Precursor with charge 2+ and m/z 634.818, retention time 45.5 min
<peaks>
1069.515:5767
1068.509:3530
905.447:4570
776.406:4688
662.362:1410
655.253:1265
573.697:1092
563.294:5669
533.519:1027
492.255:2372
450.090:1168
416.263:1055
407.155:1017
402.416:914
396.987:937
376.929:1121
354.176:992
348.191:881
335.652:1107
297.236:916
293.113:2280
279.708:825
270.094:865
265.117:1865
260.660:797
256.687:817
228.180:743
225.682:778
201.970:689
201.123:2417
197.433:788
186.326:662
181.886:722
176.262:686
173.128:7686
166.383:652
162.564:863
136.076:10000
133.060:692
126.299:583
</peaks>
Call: SIYENVAYGPR
Est. probability: 0.99
Other candidates: none in contention
PTMs: none; Chemical formula: C57H85N15O18; Intensity explained: 62%; Cleavages seen: 6 of 10; Species: Candidatus Thiodictyon
Interpreted peaks: 136.076 [Imm-Y]; 173.128 [a(2)]; 201.123 [b(2)]; 265.117 [int. YE-CO]; 293.113 [int. YE]; 407.155 [int. YEN]; 492.255 [y(4)]; 563.294 [y(5)]; 662.362 [y(6)]; 776.406 [y(7)]; 905.447 [y(8)]; 1068.509 [y(9)]

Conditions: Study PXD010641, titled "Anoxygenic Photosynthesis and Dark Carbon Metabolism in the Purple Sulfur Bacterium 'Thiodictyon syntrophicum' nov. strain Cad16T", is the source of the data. Species: Candidatus Thiodictyon syntrophicum str. Cad16. Cell pellets lysed in sodium deoxycholate, sonicated, digested with iST kit; nanoLC C18 column, Q Exactive DDA, label-free quantification with MaxQuant. Sample conditions: strain: Cad16T; genome: GCA_002813775.1; material: cells from in situ dialysis bag culture; medium: autotrophic Pfennig's medium II; setting: Lake Cadagno chemocline, in situ. Peptides were generated by digestion with trypsin. For these measurements the instrument was Q Exactive and fragmentation was done by HCD.